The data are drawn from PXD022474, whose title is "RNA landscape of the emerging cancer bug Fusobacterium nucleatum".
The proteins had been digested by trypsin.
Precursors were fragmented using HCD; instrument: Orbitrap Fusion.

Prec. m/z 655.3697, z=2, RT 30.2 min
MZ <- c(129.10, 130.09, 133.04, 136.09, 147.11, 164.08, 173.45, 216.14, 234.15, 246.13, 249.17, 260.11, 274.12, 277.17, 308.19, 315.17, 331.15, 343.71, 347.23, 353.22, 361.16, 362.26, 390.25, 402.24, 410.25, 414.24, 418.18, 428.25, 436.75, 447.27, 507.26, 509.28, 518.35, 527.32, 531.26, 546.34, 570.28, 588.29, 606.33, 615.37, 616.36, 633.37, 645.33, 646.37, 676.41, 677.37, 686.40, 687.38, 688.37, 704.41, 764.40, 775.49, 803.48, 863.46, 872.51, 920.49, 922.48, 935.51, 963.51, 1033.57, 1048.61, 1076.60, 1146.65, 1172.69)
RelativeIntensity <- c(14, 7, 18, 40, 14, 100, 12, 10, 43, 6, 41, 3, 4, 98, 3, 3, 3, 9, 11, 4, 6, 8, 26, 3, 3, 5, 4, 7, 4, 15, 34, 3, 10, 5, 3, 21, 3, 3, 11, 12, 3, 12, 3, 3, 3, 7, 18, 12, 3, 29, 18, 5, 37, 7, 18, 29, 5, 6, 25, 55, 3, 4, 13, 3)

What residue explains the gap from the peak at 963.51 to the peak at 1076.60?
A residue mass of 113.08, that of leucine or isoleucine (L/I), matches the observed gap of 113.09.

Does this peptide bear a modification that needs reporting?
Yes. Mods: an acetaldehyde adduct on the N-terminus and carbamidomethylation on C9.

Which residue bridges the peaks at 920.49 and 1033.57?
The distance between the peaks is 113.08, which fits the residue mass of leucine or isoleucine (L/I), 113.08.

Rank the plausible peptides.
(+26)-HLLGVSAVC(cam)ISK
Confidence: good

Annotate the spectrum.
129.10 y1-H2O, 130.09 y1-NH3, 133.04 imm(C(cam)), 136.09 a1, 147.11 y1, 164.08 b1, 216.14 y2-H2O, 234.15 y2, 246.13 internal C(cam)I-CO, 249.17 a2, 260.11 internal VC(cam), 274.12 internal C(cam)I, 277.17 b2, 308.19 b6-H2O++, 315.17 internal GVSA, 343.71 b7-H2O++, 347.23 y3, 361.16 internal C(cam)IS, 362.26 a3, 390.25 b3, 402.24 b8++, 418.18 internal SAVC(cam), 447.27 b4, 507.26 y4, 518.35 a5, 546.34 b5, 606.33 y5, 615.37 b6-H2O, 633.37 b6, 646.37 prec-H2O++, 677.37 y6, 686.40 b7-H2O, 704.41 b7, 764.40 y7, 775.49 a8, 803.48 b8, 863.46 y8, 920.49 y9, 935.51 a9, 963.51 b9, 1033.57 y10, 1048.61 a10, 1076.60 b10, 1146.65 y11

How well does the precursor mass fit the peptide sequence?
Referenced to the computed m/z of 655.3685, the error is +1.9 ppm.

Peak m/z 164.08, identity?
The ion b1 accounts for m/z 164.08: the first residue (H), charge 1+.

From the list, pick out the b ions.
b1, b2, b3, b4, b5, b6, b7, b8, b9 and b10.